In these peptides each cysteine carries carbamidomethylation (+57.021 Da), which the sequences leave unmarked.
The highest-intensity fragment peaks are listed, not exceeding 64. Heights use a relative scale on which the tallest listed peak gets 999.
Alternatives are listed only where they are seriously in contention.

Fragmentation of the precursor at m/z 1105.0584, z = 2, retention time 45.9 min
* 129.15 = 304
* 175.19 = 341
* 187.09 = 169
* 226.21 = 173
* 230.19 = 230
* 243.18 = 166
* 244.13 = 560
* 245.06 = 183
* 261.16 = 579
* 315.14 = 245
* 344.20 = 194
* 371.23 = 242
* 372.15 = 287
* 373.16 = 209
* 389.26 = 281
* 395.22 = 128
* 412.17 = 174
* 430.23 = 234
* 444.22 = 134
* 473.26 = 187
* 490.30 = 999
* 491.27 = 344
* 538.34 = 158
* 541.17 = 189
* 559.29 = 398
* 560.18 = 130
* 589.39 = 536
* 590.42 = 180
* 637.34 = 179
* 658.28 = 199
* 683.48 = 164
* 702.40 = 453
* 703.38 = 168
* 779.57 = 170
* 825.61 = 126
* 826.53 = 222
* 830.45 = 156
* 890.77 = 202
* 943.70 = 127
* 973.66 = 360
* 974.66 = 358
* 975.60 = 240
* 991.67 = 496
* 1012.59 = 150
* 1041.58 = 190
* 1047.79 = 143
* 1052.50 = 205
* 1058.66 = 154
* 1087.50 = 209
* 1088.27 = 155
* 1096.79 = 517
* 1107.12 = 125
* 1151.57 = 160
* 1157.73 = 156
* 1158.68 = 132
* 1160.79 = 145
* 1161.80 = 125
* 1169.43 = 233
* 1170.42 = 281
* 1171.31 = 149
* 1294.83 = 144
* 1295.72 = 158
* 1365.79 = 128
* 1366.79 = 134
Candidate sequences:
1. DAGADEVADAHVDKIIVTQNK	confident, 99%
Modifications: none; Elemental formula: C93H153N27O35; Intensity explained: 57%; Bonds covered: 17 of 20; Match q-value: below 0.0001; Protein: Extracellular solute-binding protein, family protein 5, putative (MSMEG_0643, A0QQ65); Stretches of unproven order: A8-D9, K14-I15, N20-K21
Identified fragments:
- 490.30: y4
- 261.16: y2
- 244.13: b3
- 589.39: y5
- 702.40: y6
- 559.29: b6
- 491.27: y4 M+1
- 129.15: y1-H2O
- 389.26: y3
- 315.14: b4
- 371.23: y3-H2O
- 430.23: b5
- 1052.50: b11
- 890.77: y16²⁺
- 658.28: b7
- 1041.58: y9-NH3
- 541.17: b6-H2O
- 473.26: y4-NH3
- 590.42: y5 M+1
- 412.17: b5-H2O
- 226.21: b3-H2O
- 187.09: b2
- 703.38: y6 M+1
- 243.18: y2-H2O
- 683.48: y12²⁺
- 1151.57: b12
- 1157.73: y10
- 1058.66: y9
- 1294.83: y11
- 1047.79: y20²⁺
- 1158.68: y10 M+1
- 560.18: b6 M+1
- 1365.79: y12
- 943.70: y8

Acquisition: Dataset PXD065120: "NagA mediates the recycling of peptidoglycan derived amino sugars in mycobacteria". The sample is from Mycolicibacterium smegmatis. Recorded for this sample: material: whole cells; medium: Middlebrook 7H9; time: mid-exponential phase (OD600 0.8); genotype: wild type. The digesting enzyme was trypsin. Mass spectrometer: Orbitrap Fusion. Fragments were measured at unit resolution, so match them within 0.5 m/z.